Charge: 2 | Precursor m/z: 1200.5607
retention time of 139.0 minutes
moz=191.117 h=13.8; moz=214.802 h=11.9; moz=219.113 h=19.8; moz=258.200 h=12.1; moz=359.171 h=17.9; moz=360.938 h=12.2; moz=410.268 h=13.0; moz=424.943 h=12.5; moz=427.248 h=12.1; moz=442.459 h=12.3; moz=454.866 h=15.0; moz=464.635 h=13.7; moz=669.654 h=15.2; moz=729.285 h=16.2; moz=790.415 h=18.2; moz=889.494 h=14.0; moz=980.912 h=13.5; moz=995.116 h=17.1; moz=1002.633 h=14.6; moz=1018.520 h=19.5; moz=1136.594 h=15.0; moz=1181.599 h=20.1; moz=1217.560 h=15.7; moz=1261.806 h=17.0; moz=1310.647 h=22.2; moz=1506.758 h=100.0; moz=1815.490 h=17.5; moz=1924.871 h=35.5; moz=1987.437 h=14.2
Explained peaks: y6 = 790.415, y7 +V = 889.494, y8 +E = 1018.520, y9 +Y = 1181.599, y10 +E = 1310.647, y12 +PV = 1506.758, y16 = 1924.871, b2 +AF = 219.113, b4-H2O = 359.171, a2 = 191.117
Best hit: AFASVGMDDPVEYEVRPNYLQ (0.90)
Modified residues: none | Elemental formula: C107H158N26O35S | Monoisotopic mass: 2399.1104 Da | Explained intensity: 51% | Cleavages seen: 8 of 20 | Organism: Chlorobaculum tepidum | Observed mass: 2399.107 Da | Residues the ladder does not order: A1-F2, A3-V5, G6-D9, P10-V11, R16-Q21

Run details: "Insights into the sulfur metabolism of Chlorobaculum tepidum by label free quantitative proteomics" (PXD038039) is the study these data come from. This one is from Chlorobaculum tepidum TLS. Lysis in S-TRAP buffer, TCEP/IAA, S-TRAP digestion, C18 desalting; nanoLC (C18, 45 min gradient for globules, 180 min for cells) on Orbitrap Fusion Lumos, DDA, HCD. Sample details: material: whole cell lysate; time: 20 hours post incubation. The enzyme used for digestion was trypsin. How were the ions fragmented? By HCD.